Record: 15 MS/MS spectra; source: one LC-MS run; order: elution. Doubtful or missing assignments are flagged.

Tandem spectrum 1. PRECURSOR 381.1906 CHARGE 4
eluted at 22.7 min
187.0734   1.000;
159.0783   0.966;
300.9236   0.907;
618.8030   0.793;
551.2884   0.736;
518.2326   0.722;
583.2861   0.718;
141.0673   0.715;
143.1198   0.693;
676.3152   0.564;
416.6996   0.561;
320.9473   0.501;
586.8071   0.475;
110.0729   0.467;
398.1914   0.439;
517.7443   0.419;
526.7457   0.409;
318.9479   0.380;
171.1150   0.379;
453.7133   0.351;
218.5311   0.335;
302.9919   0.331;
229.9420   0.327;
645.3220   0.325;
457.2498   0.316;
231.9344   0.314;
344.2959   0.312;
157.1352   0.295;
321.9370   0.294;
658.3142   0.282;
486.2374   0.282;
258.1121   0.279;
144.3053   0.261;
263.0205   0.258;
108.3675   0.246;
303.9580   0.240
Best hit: VADALQEHHM[Oxidation]QAR
How sure: confident
Alternative assignments: none in contention
Theoretical neutral mass: 1520.7154 Da
Order not fixed by the main ion series: V1-A2, Q6-E7, H9-R13
Peak labels:
ion	m/z
y10^2	618.8030
y9-64^2	551.2884
y8-17^2	518.2326
y9^2	583.2861
a2	143.1198
y11^2	676.3152
y10-64^2	586.8071
Imm-H	110.0729
y6^2	398.1914
y8-18^2	517.7443
y8^2	526.7457
b2	171.1150
y7-18^2	453.7133
y5	658.3142
ADA internal	258.1121

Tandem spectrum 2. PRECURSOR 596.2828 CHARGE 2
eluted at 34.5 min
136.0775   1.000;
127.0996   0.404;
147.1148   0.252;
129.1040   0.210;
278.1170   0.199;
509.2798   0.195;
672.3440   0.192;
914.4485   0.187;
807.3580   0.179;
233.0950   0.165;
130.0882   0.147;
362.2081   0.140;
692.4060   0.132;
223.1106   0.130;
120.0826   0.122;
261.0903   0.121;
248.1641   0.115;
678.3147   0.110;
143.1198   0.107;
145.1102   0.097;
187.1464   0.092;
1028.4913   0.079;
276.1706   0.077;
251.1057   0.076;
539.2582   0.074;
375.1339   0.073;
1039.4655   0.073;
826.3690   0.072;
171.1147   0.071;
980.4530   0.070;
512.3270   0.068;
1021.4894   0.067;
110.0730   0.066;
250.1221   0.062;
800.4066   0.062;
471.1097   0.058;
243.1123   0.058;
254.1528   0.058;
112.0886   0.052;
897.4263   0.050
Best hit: YNNQYFNTK
How sure: confident
Alternative assignments: none in contention
Theoretical neutral mass: 1190.5356 Da
Order not fixed by the main ion series: none
Peak labels:
ion	m/z
Imm-Y	136.0775
y1	147.1148
y1-18	129.1040
b2	278.1170
y4	509.2798
y5	672.3440
y7	914.4485
y1-17	130.0882
y3	362.2081
Imm-F	120.0826
b2-17	261.0903
y2	248.1641
y8	1028.4913
b3-17	375.1339
a2	250.1221
y6	800.4066
NQ internal	243.1123
y7-17	897.4263

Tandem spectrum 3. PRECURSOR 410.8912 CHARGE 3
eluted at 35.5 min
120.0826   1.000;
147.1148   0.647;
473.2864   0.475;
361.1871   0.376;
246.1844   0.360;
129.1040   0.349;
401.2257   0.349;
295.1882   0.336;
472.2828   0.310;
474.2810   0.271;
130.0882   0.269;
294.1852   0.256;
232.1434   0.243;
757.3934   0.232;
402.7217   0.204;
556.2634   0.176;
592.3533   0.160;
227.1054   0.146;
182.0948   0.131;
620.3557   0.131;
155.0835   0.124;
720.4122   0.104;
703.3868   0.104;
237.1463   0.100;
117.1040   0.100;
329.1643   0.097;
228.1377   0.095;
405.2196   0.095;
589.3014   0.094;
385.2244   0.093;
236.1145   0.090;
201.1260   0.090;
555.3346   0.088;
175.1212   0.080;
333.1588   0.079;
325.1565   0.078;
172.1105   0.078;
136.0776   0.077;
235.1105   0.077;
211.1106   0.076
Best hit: LRDIGSDLEGR
How sure: probable
Alternative assignments: none in contention
Theoretical neutral mass: 1229.6364 Da
Order not fixed by the main ion series: L1-D3, I4-G5
Peak labels:
ion	m/z
y3	361.1871
y2	232.1434
b7	757.3934
precursor-17^3	405.2196
y5	589.3014
b3	385.2244
b5	555.3346
y1	175.1212

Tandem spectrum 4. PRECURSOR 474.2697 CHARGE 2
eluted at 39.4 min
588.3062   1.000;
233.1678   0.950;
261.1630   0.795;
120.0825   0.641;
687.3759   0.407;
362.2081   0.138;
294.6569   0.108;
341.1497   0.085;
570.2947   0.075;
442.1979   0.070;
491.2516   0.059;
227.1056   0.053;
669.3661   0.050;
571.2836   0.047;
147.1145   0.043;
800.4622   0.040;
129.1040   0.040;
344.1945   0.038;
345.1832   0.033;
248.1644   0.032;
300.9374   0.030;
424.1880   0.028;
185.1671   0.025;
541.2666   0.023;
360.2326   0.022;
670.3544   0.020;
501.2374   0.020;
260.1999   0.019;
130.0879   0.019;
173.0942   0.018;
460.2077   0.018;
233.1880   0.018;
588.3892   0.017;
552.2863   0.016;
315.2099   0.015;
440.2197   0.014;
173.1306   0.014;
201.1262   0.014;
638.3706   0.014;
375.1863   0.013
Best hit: FLVPENTK
How sure: confident
Alternative assignments: none in contention
Theoretical neutral mass: 946.5124 Da
Order not fixed by the main ion series: none
Peak labels:
ion	m/z
y5	588.3062
a2	233.1678
b2	261.1630
Imm-F	120.0825
y6	687.3759
y3	362.2081
y5^2	294.6569
PEN internal	341.1497
y5-18	570.2947
PENT internal	442.1979
y4	491.2516
PE internal	227.1056
y6-18	669.3661
y5-17	571.2836
y1	147.1145
y7	800.4622
y1-18	129.1040
y3-18	344.1945
y3-17	345.1832
y2	248.1644
b3	360.2326
y6-17	670.3544
y1-17	130.0879
VPEN internal	440.2197

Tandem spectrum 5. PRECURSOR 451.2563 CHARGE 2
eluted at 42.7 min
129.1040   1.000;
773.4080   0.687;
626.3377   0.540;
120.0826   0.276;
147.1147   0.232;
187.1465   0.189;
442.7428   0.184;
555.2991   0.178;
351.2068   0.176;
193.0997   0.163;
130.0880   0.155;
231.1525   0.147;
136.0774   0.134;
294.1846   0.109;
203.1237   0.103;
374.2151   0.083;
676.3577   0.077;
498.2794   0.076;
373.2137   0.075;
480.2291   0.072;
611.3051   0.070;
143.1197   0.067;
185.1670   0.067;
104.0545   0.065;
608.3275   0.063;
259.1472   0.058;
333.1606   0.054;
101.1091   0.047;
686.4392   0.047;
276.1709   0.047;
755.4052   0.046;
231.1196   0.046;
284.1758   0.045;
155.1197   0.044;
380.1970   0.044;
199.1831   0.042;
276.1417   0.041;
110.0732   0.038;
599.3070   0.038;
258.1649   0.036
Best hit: KFAGFGFK
How sure: confident
Alternative assignments: none in contention
Theoretical neutral mass: 900.4858 Da
Order not fixed by the main ion series: none
Peak labels:
ion	m/z
y1-18	129.1040
y7	773.4080
y6	626.3377
Imm-F	120.0826
y1	147.1147
precursor-17^2	442.7428
y5	555.2991
y3	351.2068
y1-17	130.0880
y2	294.1846
y4	498.2794
b6	608.3275
b2-17	259.1472
AGFG internal	333.1606
a1	101.1091
b2	276.1709
b2-18	258.1649

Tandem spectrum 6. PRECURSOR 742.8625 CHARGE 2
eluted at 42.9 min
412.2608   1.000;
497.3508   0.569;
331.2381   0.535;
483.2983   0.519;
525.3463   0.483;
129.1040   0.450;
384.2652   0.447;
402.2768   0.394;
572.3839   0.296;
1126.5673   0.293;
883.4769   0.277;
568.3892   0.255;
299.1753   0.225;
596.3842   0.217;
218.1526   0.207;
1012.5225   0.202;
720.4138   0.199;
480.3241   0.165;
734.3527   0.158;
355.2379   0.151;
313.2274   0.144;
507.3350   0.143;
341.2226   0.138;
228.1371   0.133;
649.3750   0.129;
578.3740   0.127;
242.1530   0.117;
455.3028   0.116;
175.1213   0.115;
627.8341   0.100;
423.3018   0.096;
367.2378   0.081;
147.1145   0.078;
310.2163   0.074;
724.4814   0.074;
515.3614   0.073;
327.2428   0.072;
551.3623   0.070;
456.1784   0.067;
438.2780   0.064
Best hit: DDKNEYAFVVER
How sure: confident
Alternative assignments: none in contention
Theoretical neutral mass: 1483.6943 Da
Order not fixed by the main ion series: F8-E11
Peak labels:
ion	m/z
y9	1126.5673
y7	883.4769
y8	1012.5225
y6	720.4138
precursor-17^2	734.3527
y5	649.3750
y1	175.1213
y10^2	627.8341
b4-17	456.1784

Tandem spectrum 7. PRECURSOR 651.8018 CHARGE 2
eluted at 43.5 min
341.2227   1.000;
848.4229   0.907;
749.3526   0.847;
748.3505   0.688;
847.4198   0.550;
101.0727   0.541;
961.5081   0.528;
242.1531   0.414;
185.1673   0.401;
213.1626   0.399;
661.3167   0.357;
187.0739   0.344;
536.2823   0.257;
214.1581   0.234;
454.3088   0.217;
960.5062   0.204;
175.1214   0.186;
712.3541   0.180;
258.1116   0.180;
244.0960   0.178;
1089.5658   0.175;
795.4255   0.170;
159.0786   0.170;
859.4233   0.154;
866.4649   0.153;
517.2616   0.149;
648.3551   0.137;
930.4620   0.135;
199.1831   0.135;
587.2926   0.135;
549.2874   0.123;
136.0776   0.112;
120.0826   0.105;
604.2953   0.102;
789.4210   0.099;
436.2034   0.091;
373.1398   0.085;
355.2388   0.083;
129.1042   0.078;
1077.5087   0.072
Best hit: DAGEAFYLNM[Oxidation]R
How sure: confident
Alternative assignments: none in contention
Theoretical neutral mass: 1301.5710 Da
Order not fixed by the main ion series: D1-A2, N9-M10
Peak labels:
ion	m/z
b2	187.0739
y1	175.1214
y5	712.3541
b3	244.0960
y6-64	795.4255
a2	159.0786
y6	859.4233
y7-64	866.4649
y5-64	648.3551
y7	930.4620
y4	549.2874
Imm-Y	136.0776
Imm-F	120.0826
y3	436.2034
b4	373.1398
Apparently also in the isolation window: VLQIVSGSPNMR/2 at m/z 650.87, with b2 213.1626, b3 341.2227, b4 454.3088, y4 517.2616, y5 604.2953, y6 661.3167, y7 748.3505, y8 847.4198, y9 960.5062

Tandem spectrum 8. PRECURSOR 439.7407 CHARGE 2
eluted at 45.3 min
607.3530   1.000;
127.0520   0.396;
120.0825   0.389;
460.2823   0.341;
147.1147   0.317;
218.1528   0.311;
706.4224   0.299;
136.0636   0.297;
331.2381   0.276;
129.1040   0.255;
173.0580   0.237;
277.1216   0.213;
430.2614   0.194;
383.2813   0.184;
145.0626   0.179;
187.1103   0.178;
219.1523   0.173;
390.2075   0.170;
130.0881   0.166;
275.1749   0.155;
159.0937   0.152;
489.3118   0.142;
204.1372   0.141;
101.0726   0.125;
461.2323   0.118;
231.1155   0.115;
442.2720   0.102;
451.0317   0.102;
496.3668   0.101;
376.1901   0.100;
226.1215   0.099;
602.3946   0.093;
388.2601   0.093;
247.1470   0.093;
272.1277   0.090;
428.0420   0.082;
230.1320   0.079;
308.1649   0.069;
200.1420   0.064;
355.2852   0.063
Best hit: GDVFELAK
How sure: confident
Alternative assignments: none in contention
Theoretical neutral mass: 877.4545 Da
Order not fixed by the main ion series: G1-D2
Peak labels:
ion	m/z
y5	607.3530
Imm-F	120.0825
y4	460.2823
y1	147.1147
y2	218.1528
y6	706.4224
y3	331.2381
y1-18	129.1040
b2	173.0580
FE internal	277.1216
a2	145.0626
VF-28 internal	219.1523
FEL internal	390.2075
y1-17	130.0881
y4-18	442.2720
VFE internal	376.1901
VF internal	247.1470
b3	272.1277
y2-18	200.1420

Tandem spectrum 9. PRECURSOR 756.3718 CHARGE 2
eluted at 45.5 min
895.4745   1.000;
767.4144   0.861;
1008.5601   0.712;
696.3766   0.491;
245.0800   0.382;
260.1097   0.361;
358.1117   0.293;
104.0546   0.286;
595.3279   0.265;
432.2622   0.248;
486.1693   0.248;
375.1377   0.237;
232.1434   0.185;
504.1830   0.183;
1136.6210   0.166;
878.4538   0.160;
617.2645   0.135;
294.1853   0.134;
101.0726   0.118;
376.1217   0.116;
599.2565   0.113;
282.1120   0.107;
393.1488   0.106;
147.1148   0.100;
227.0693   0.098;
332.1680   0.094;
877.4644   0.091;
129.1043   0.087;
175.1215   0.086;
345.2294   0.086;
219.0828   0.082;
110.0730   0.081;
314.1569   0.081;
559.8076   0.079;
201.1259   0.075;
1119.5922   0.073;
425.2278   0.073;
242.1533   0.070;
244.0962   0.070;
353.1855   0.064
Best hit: EDMQLQATYSLGR
How sure: confident
Alternative assignments: none in contention
Theoretical neutral mass: 1510.7086 Da
Order not fixed by the main ion series: E1-D2
Peak labels:
ion	m/z
y8	895.4745
y7	767.4144
y9	1008.5601
y6	696.3766
b2	245.0800
MQ internal	260.1097
b3-18	358.1117
Imm-M	104.0546
y5	595.3279
y4	432.2622
b4-18	486.1693
DMQ internal	375.1377
y2	232.1434
b4	504.1830
y10	1136.6210
y8-17	878.4538
b5	617.2645
Imm-Q	101.0726
b3	376.1217
b5-18	599.2565
b2-18	227.0693
y8-18	877.4644
y1	175.1215
y3	345.2294
y10-18^2	559.8076
SL internal	201.1259
y10-17	1119.5922
QL internal	242.1533

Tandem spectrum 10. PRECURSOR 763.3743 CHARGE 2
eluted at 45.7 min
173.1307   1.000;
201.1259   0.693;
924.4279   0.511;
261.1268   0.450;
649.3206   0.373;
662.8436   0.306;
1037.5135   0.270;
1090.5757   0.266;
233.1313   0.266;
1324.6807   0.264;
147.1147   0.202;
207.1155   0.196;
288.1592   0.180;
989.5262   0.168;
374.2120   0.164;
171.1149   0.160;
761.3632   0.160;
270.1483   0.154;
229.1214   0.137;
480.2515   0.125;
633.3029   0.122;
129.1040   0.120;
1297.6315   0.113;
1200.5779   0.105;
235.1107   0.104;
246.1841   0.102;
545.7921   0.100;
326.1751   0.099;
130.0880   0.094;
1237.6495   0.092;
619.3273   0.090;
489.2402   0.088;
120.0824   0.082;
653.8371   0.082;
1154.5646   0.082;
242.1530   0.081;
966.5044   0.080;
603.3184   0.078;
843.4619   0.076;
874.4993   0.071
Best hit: DLPYIYQQENSR
How sure: confident
Alternative assignments: none in contention
Theoretical neutral mass: 1524.7209 Da
Order not fixed by the main ion series: D1-L2, Q8-R12
Peak labels:
ion	m/z
a2	201.1259
y7	924.4279
y10^2	649.3206
y8	1037.5135
LPY internal	374.2120
y6	761.3632
b2	229.1214
y5	633.3029
y10	1297.6315
y9	1200.5779
b3	326.1751
b4	489.2402
Apparently also in the isolation window: SISFTDEEEKLVK/2 at m/z 762.90, with y1 147.1147, y2 246.1841, b3 288.1592, y7 874.4993, y8 989.5262, y9 1090.5757, y10 1237.6495, y11 1324.6807

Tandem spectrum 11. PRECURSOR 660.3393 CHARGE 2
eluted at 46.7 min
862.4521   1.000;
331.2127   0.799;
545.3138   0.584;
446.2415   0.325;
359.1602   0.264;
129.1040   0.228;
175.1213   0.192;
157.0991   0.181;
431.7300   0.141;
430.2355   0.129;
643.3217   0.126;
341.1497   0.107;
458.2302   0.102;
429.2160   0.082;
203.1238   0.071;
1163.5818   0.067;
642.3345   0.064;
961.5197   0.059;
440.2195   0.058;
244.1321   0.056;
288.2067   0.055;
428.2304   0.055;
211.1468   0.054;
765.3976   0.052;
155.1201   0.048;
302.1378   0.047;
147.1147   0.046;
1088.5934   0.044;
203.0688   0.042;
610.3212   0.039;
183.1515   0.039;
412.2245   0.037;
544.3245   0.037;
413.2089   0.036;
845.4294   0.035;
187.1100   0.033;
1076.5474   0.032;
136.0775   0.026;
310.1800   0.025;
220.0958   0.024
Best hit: GVSDVPSFNEIR
How sure: confident
Alternative assignments: none in contention
Theoretical neutral mass: 1318.6517 Da
Order not fixed by the main ion series: G1-V2, S7-E10
Peak labels:
ion	m/z
y7	862.4521
b4	359.1602
a2	129.1040
y1	175.1213
b2	157.0991
y7^2	431.7300
a5	430.2355
b4-18	341.1497
b5	458.2302
y10	1163.5818
y8	961.5197
b5-18	440.2195
b3	244.1321
y2	288.2067
y6	765.3976
VSD internal	302.1378
SD internal	203.0688
y7-17	845.4294
VS internal	187.1100
y9	1076.5474

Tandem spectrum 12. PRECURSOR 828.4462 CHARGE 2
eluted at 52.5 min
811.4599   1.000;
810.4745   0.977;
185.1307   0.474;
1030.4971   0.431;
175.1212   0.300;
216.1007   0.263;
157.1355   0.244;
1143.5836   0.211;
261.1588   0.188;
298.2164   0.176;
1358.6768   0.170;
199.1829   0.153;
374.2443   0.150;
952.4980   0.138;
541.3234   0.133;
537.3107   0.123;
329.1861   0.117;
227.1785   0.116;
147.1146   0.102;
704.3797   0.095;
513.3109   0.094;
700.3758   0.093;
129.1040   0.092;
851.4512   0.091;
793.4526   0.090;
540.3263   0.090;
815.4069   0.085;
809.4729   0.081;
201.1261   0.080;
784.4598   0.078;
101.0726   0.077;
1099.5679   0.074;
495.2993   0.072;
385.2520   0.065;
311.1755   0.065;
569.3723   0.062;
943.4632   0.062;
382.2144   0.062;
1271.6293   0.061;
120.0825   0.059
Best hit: ALLSQISQDYYLNK
How sure: confident
Alternative assignments: none in contention
Theoretical neutral mass: 1654.8566 Da
Order not fixed by the main ion series: A1-L2
Peak labels:
ion	m/z
b2	185.1307
y8	1030.4971
a2	157.1355
y9	1143.5836
y2	261.1588
b3	298.2164
y11	1358.6768
y3	374.2443
y4	537.3107
LSQ internal	329.1861
y1	147.1146
b5	513.3109
y5	700.3758
y1-18	129.1040
y6	815.4069
Imm-Q	101.0726
b5-18	495.2993
b4	385.2520
LSQ-18 internal	311.1755
y7	943.4632
Apparently also in the isolation window: LLEDSFTFSSQVGAR/2 at m/z 828.93, with y1 175.1212, b2 227.1785, y7 704.3797, y8 851.4512, y9 952.4980, y10 1099.5679

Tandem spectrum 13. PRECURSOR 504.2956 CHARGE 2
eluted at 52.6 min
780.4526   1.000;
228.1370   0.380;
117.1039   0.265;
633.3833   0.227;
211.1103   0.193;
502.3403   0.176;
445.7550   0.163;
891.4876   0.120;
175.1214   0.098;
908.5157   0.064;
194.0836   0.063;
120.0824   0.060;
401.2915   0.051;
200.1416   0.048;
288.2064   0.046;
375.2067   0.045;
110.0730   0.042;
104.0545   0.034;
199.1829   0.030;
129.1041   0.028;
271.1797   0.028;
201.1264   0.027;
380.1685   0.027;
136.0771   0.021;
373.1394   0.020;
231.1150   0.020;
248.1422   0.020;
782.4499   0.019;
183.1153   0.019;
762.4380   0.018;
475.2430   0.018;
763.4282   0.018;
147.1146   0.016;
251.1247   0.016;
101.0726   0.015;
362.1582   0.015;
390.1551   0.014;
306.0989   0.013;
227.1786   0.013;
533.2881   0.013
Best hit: VQFMTIIR
How sure: confident
Alternative assignments: none in contention
Theoretical neutral mass: 1006.5634 Da
Order not fixed by the main ion series: none
Peak labels:
ion	m/z
y6	780.4526
b2	228.1370
y5	633.3833
b2-17	211.1103
y4	502.3403
y7-18^2	445.7550
y7-17	891.4876
y1	175.1214
y7	908.5157
Imm-F	120.0824
y3	401.2915
a2	200.1416
y2	288.2064
b3	375.2067
Imm-M	104.0545
II-28 internal	199.1829
y2-17	271.1797
FMT internal	380.1685
y6-18	762.4380
y6-17	763.4282
Imm-Q	101.0726
FMT-18 internal	362.1582
II internal	227.1786

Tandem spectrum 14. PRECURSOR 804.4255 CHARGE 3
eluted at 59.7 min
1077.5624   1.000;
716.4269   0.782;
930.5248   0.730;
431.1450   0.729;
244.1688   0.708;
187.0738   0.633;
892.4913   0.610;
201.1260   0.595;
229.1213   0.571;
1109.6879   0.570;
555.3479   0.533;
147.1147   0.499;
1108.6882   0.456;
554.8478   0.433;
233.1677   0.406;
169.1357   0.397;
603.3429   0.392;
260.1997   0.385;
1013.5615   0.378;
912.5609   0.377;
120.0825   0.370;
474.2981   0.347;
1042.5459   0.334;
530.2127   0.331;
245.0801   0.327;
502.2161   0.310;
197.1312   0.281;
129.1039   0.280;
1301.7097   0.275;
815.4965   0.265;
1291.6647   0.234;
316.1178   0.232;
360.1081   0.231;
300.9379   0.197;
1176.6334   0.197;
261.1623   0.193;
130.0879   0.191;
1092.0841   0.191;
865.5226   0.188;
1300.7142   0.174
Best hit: DLVDNAPSIVKEGLDEAAANELK
How sure: possible
Alternative assignments: none in contention
Peak labels:
ion	m/z
y17^2	892.4913
a2	201.1260
b2	229.1213
y1	147.1147
y2	260.1997
y20^2	1042.5459
y1-18	129.1039
y1-17	130.0879
y21^2	1092.0841
Apparently also in the isolation window: ADEDVM[Oxidation]DVLEDVIK/2 at m/z 803.89, with b2 187.0738, b3 316.1178, b4 431.1450, y4 474.2981, y5 603.3429, y6 716.4269, y7 815.4965, y8 930.5248, y9 1077.5624, y10 1176.6334, y11 1291.6647

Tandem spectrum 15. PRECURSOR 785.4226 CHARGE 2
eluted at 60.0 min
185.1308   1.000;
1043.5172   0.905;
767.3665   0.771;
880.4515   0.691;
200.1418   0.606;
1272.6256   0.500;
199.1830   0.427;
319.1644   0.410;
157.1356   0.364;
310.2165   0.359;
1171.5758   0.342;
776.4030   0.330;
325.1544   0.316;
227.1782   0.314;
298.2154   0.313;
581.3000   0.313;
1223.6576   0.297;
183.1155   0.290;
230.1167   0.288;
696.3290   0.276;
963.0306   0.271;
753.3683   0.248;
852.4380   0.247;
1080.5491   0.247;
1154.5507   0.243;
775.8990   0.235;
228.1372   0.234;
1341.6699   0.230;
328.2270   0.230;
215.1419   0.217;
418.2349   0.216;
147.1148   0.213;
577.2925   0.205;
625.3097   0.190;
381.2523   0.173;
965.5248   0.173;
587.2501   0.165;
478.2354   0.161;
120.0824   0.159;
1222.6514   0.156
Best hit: LALTQYIADYVGDK
How sure: confident
Alternative assignments: none in contention
Theoretical neutral mass: 1568.8086 Da
Order not fixed by the main ion series: L1-A2, G12-D13
Peak labels:
ion	m/z
b2	185.1308
y9	1043.5172
y7	767.3665
y8	880.4515
y11	1272.6256
y3	319.1644
a2	157.1356
y10	1171.5758
b3	298.2154
y5	581.3000
TQ internal	230.1167
y6	696.3290
y10-17	1154.5507
LT internal	215.1419
y4	418.2349
y1	147.1148
y10-18^2	577.2925
b4-18	381.2523

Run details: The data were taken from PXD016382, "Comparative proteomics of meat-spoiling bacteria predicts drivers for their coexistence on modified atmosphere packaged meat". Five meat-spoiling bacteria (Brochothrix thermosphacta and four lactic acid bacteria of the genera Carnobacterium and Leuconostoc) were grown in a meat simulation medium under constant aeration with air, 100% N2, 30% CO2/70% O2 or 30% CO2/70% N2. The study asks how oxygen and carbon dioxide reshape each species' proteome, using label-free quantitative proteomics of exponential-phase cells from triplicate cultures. Conditions of this sample: material: bacterial cells; medium: meat simulation medium; time: exponential growth phase. The proteins underwent trypsin digestion. The fragmentation method was HCD, and the measurements were made on Q Exactive HF-X.